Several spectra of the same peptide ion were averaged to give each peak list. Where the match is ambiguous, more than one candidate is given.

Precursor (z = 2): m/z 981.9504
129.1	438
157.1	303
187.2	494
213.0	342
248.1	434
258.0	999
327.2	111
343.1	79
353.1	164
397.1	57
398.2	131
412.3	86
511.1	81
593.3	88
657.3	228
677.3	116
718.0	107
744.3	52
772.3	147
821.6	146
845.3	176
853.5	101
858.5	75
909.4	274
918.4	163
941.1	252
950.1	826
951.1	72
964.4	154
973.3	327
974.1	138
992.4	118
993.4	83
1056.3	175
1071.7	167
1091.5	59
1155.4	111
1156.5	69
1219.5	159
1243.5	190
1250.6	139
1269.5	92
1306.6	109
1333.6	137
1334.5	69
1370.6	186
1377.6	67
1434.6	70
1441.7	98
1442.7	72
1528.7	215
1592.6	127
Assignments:
129.1	a2
157.1	b2
248.1	y2
258.0	b3
343.1	a4
353.1	b4-18
511.1	b6-18
657.3	y5
718.0	y11(2+)
744.3	b8
772.3	y6
853.5	y14(2+)
858.5	b15(2+)
909.4	y7
973.3	parent-18(2+)
1056.3	y8
1219.5	y9
1306.6	b12
1333.6	y10
1334.5	y10 M+1
1434.6	y11
1592.6	y13
Candidate: GVTLSATNYM[Oxidation]HDYM[Oxidation]VTK
Posterior probability: 99%
Also possible: none
Theoretical neutral mass: 1961.8863 Da | Bond coverage: 11 of 16

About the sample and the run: Sample origin: Zea mays. MS2 fragmentation method: HCD. Expect fragment mass errors of up to 0.5 m/z.